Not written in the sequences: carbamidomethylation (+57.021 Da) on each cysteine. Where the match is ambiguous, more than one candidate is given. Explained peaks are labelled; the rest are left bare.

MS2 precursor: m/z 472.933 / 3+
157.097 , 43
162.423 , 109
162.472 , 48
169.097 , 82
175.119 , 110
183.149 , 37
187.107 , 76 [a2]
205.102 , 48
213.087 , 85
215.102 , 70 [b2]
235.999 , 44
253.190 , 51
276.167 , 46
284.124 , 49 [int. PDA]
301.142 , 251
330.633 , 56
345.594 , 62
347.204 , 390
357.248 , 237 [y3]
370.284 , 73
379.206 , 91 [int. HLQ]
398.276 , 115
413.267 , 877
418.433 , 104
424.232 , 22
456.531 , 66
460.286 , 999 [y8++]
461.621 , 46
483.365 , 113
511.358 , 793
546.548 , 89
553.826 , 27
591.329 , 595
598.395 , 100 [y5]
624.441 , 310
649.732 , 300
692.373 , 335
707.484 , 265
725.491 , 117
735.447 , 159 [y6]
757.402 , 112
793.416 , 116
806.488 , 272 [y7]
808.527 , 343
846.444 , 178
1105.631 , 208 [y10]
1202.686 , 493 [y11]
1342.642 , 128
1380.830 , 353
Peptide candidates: {"VDPDALAHLQPLK": "99%"}
Mods: none
Formula: C64H105N17O19
Monoisotopic mass: 1415.7773 Da
Matched intensity: 28%
Bonds covered: 7 of 12
Precursor neutral mass: 1415.777 Da

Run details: The sample material stems from Carassius carassius. Sample details: material: brain; extract: phosphopeptides (TiO2 enrichment). Digest: trypsin. Data acquired on Q Exactive.